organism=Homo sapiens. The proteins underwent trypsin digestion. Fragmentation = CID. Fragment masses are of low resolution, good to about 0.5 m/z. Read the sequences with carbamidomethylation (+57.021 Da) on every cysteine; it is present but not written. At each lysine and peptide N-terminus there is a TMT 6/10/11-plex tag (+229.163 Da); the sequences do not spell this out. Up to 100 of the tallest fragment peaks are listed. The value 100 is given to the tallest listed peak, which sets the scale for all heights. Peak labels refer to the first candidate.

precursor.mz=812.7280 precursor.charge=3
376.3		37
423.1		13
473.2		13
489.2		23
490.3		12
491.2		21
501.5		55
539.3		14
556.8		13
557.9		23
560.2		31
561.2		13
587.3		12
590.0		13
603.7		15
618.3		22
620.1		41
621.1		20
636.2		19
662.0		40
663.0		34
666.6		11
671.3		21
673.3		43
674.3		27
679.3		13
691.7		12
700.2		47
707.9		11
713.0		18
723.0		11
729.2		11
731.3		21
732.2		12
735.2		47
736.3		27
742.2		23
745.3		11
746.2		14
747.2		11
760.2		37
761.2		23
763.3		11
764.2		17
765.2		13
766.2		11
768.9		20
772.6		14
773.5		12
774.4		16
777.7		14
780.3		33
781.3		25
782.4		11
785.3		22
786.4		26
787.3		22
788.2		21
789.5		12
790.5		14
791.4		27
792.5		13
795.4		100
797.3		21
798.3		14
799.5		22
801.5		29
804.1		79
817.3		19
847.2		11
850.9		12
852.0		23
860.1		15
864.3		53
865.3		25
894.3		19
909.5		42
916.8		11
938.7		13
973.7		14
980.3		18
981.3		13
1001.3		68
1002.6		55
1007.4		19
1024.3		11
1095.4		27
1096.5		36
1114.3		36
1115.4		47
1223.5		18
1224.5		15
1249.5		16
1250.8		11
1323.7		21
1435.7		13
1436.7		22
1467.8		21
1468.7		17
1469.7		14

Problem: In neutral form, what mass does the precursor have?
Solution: With 1.00728 as the proton mass, (m/z − 1.00728) × 3 = 2435.162 Da.

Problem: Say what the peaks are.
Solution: 491.2 y4; 620.1 y5 +E; 735.2 y6 +D; 864.3 y7 +E; 1001.3 y8 +H; 1114.3 y9 +L; 671.3 y11^2 +QV; 729.2 y12^2 +D; 938.7 y16^2; 489.2 b2 +CV; 560.2 b3 +A; 673.3 b4 +L; 760.2 b5 +S; 817.3 b6 +G; 980.3 b7 +Y; 1095.4 b8 +D; 1223.5 b9 +Q; 662.0 b10^2 +V; 1435.7 b11 +L; 561.2 b3 isotope; 621.1 y5 isotope; 736.3 y6 isotope; 761.2 b5 isotope; 865.3 y7 isotope; 981.3 b7 isotope; 1224.5 b9 isotope

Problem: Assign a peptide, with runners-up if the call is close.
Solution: CVALSGYDQVLHEDETTNR
Certainty: very strong